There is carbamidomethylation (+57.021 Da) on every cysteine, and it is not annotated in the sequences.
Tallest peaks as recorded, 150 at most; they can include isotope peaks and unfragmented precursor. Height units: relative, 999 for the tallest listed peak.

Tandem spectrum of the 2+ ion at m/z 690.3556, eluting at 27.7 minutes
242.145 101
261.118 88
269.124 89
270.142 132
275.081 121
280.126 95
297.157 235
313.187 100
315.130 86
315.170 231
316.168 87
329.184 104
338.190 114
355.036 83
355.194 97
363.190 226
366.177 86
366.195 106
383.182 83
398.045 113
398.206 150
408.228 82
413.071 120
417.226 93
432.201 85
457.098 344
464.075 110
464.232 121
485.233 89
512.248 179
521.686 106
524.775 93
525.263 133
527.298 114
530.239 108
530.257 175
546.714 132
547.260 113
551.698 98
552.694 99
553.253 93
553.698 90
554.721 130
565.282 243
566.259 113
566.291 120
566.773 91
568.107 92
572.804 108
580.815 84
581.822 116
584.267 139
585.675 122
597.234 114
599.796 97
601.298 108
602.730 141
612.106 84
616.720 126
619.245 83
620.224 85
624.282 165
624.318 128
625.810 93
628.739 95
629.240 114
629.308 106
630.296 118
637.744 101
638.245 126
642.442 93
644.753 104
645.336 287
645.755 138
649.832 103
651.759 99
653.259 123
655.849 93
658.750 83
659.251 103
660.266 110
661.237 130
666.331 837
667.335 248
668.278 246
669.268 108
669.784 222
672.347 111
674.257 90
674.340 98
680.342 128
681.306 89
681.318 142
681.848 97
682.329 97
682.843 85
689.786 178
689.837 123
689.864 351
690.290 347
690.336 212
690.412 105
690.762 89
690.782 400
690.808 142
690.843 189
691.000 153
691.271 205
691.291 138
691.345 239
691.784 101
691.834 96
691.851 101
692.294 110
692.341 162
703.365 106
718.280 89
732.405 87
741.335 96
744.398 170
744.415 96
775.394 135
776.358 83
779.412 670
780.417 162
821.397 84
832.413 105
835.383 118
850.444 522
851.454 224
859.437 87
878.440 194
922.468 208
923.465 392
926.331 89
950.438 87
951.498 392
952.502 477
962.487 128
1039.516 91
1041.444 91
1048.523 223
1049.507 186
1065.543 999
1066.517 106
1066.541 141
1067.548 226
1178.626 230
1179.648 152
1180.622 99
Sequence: none found
Observed mass: 1378.697 Da

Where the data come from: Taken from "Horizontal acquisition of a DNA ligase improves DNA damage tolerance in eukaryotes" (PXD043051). The sample originates from Adineta vaga. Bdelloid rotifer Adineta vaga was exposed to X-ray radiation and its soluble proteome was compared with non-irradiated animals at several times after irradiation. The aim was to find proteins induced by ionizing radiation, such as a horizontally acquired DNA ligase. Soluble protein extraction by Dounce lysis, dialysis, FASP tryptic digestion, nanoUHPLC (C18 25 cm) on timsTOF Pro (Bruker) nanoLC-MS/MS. Sample details: material: whole animal soluble protein extract. The peptides come from proteins digested with trypsin. Tandem mass spectra were obtained on timsTOF Pro.